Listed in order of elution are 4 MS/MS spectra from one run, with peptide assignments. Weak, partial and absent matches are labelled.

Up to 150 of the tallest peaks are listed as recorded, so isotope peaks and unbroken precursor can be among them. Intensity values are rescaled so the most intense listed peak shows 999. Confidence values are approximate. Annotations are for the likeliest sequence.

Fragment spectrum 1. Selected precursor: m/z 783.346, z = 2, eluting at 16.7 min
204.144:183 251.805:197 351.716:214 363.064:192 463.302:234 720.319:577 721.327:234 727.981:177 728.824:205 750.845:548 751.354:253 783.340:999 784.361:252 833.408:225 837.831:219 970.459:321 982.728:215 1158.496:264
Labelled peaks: 720.32 = y(6) | 833.41 = y(7) | 970.46 = y(8) | 750.85 = prec-CH4SO^2 | 721.33 = y(6)+i
Hits:
1. M[Oxidation]FNGEHINSTENR picked at isotope +1 [90%]
Modified residues: oxidation on M1 | Share of listed intensity explained: 35% | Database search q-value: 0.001

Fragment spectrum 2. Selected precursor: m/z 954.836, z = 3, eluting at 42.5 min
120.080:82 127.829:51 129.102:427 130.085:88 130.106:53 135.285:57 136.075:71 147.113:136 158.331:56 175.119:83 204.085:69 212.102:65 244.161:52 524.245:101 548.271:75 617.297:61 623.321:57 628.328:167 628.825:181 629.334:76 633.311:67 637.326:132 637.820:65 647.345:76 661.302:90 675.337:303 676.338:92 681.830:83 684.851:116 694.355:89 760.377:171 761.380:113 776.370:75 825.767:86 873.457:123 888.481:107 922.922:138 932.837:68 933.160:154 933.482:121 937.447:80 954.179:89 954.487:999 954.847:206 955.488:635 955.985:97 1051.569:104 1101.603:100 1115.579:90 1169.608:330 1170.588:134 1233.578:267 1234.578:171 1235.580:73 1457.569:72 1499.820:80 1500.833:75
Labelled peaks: 147.11 = y(1) | 675.34 = y(7) | 776.37 = y(8) | 1233.58 = y(12) | 617.30 = y(12)^2 | 524.25 = b(5) | 661.30 = b(6) | 760.38 = b(7) | 873.46 = b(8) | 1115.58 = b(10) | 637.33 = b(12)^2 | 1499.82 = b(14) | 129.10 = y(1)-H2O | 130.09 = y(1)-NH3 | 628.33 = b(12)-H2O^2 | 244.16 = a(3) | 633.31 = a(6) | 932.84 = prec-CH4SO^3 | 130.11 = y(1)-H2O+i | 628.83 = b(12)-H2O^2+i | 676.34 = y(7)+i | 761.38 = b(7)+i | 1234.58 = y(12)+i | 1235.58 = y(12)+2i | 1500.83 = b(14)+i
Hits:
1. ALSDHHVLLEGTLLKPNM[Oxidation]VTPGSESAK picked at isotope +2 [90%]
Modified residues: oxidation on M18 | Share of listed intensity explained: 41%

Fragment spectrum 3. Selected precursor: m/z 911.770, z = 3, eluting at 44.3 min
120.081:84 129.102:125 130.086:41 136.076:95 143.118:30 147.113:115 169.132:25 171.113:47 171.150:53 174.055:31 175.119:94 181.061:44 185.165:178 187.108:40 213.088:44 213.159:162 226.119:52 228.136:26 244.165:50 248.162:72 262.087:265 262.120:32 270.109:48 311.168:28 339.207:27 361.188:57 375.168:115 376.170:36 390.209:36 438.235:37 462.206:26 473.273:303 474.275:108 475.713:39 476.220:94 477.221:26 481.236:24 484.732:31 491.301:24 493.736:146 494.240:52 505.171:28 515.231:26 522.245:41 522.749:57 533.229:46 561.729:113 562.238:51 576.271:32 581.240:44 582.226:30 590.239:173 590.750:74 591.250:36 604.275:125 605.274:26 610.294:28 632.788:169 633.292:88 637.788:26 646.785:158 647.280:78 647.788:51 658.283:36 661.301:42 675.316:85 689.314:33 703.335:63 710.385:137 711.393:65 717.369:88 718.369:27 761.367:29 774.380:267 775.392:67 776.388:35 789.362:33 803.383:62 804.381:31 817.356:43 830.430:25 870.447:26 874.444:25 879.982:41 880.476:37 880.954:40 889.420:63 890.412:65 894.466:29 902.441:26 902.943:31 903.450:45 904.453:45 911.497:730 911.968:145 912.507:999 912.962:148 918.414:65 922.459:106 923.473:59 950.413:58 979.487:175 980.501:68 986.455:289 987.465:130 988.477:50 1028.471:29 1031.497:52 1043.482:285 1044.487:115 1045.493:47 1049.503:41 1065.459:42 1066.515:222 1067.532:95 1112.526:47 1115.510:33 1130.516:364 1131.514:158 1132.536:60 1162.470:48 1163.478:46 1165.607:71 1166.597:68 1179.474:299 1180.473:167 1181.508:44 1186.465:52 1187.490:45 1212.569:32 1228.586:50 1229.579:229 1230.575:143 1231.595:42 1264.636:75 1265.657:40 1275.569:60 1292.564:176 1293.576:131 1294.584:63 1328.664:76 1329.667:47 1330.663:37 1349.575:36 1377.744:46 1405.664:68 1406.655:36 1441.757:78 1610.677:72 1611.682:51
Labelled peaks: 147.11 = y(1) | 248.16 = y(2) | 473.27 = y(4) | 717.37 = y(6) | 774.38 = y(7) | 889.42 = y(8) | 986.46 = y(9) | 493.74 = y(9)^2 | 1043.48 = y(10) | 522.25 = y(10)^2 | 1130.52 = y(11) | 1229.58 = y(12) | 1328.66 = y(13) | 1441.76 = y(14) | 950.41 = b(9) | 1179.47 = b(12) | 1292.56 = b(13) | 1405.66 = b(14) | 129.10 = y(1)-H2O | 130.09 = y(1)-NH3 | 228.14 = y(4)-H2O^2 | 710.39 = y(7)-CH4SO | 922.46 = y(9)-CH4SO | 484.73 = y(9)-H2O^2 | 979.49 = y(10)-CH4SO | 1066.52 = y(11)-CH4SO | 1112.53 = y(11)-H2O | 1212.57 = y(12)-NH3 | 1377.74 = y(14)-CH4SO | 1162.47 = b(12)-NH3 | 270.11 = internal-GPD | 474.28 = y(4)+i | 494.24 = y(9)^2+i | 711.39 = y(7)-CH4SO+i | 718.37 = y(6)+i | 987.47 = y(9)+i | 1044.49 = y(10)+i | 1045.49 = y(10)+2i | 1131.51 = y(11)+i | 1163.48 = b(12)-NH3+i | 1180.47 = b(12)+i | 1230.58 = y(12)+i | 1293.58 = b(13)+i | 1294.58 = b(13)+2i | 1329.67 = y(13)+i | 1330.66 = y(13)+2i
Hits:
1. NMITGAAQM[Dioxidation]DGGILVVSGPDGPM[Oxidation]PQTK [55%]
2. NM[Dioxidation]ITGAAQMDGGILVVSGPDGPM[Oxidation]PQTK [30%]
3. none of these [15%]
The fragments leave the site open.

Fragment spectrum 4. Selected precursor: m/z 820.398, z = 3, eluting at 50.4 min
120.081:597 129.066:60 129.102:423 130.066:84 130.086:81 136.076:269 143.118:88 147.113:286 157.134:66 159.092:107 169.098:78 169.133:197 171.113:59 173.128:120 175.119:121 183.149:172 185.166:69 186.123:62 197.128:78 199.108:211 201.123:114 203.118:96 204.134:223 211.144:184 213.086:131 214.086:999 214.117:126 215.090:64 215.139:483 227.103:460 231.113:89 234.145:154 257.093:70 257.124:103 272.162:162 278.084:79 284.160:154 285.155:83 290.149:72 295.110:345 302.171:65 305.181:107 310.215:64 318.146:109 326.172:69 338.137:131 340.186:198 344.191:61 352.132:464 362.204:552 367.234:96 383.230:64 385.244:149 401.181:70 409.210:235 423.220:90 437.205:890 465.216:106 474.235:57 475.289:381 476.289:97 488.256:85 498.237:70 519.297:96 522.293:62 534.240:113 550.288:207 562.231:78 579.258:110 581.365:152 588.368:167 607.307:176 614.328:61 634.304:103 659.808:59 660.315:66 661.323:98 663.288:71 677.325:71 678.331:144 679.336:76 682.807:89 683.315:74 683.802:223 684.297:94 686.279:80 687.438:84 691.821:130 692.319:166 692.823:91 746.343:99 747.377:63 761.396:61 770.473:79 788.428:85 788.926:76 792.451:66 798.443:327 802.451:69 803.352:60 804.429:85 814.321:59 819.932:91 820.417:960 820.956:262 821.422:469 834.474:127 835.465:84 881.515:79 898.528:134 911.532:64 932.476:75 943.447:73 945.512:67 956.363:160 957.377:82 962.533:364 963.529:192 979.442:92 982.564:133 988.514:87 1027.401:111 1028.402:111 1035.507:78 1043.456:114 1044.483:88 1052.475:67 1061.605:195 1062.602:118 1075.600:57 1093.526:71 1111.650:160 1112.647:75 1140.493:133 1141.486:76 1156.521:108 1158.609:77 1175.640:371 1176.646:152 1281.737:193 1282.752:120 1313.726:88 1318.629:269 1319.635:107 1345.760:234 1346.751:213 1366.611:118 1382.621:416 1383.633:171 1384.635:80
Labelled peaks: 147.11 = y(1) | 234.15 = y(2) | 686.28 = y(5) | 1043.46 = y(8) | 1156.52 = y(9) | 1382.62 = y(11) | 691.82 = y(11)^2 | 401.18 = b(4) | 677.33 = b(6) | 129.10 = y(1)-H2O | 130.09 = y(1)-NH3 | 979.44 = y(8)-CH4SO | 1318.63 = y(11)-CH4SO | 682.81 = y(11)-H2O^2 | 746.34 = b(7)-H2O | 136.08 = imm Y | 159.09 = imm W | 683.32 = y(11)-H2O^2+i | 692.32 = y(11)^2+i | 692.82 = y(11)^2+2i | 1319.64 = y(11)-CH4SO+i | 1383.63 = y(11)+i | 1384.64 = y(11)+2i
Hits:
1. GSQQYISLTVPELTQQM[Oxidation]W[Trp->Kynurenin]DSK [40%]
2. none of these [60%]

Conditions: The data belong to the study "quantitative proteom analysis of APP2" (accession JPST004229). The biological material was derived from Arabidopsis thaliana. Proteins were proteolysed with trypsin. MS2 spectra: HCD, acquired on Orbitrap Exploris 480.